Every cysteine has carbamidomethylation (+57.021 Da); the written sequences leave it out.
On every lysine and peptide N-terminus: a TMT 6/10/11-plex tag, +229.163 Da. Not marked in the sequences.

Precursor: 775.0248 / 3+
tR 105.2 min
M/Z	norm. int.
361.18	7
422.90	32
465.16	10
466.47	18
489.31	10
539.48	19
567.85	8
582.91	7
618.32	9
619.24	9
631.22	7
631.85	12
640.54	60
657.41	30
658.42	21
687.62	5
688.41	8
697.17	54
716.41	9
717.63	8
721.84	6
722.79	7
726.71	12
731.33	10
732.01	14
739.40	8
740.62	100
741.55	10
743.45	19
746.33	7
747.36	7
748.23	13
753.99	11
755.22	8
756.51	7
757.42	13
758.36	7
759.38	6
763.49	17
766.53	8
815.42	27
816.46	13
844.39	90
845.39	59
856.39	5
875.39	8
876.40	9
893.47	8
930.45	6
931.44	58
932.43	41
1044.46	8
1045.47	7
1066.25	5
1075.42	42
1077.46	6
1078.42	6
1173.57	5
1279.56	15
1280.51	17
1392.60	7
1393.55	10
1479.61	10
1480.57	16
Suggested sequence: ELDEVDM(ox)SDLSPEEQWR, 99%
PTMs: oxidation on M7; Elemental formula: C95[13C]4H152N23[15N]O38S; Calculated monoisotopic mass: 2322.0525 Da; Mass error: +0.0 ppm; Share of listed intensity explained: 68%; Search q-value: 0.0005; Taxon: Homo sapiens; Neutral mass: 2322.053 Da; Stretches of unproven order: E1-E4
Peak annotations: 361.18 (y2) | 489.31 (y3) | 618.32 (y4) | 747.36 (y5) | 844.39 (y6) | 422.90 (y6^2+) | 931.44 (y7) | 466.47 (y7^2+) | 1044.46 (y8) | 1393.55 (y11) | 716.41 (b4) | 815.42 (b5) | 930.45 (b6) | 1077.46 (b7) | 539.48 (b7^2+) | 582.91 (b8^2+) | 1279.56 (b9) | 640.54 (b9^2+) | 1392.60 (b10) | 1479.61 (b11) | 740.62 (b11^2+) | 1075.42 (b16^2+) | 631.22 (b9-H2O^2+) | 731.33 (b11-H2O^2+) | 1066.25 (b16-H2O^2+) | 697.17 (b10^2+ or y11^2+) | 816.46 (b5 isotope) | 845.39 (y6 isotope) | 932.43 (y7 isotope) | 1045.47 (y8 isotope)

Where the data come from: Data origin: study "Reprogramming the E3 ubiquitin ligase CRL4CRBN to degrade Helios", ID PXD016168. Source organism: Homo sapiens. Sample details: run type: fraction series; strain: Jurkat; material: cells; health: T-cell acute lymphoblastic leukemia cell line; time: 4 hours; tmt channels: vehicle (DMSO) x3, ALV1 1 µM, ALV2 1 µM; fraction: 2. The proteins had been digested by trypsin. Fragmentation was carried out by CID, with Orbitrap Fusion Lumos as the instrument. Fragments were measured at unit resolution, so match them within 0.5 m/z.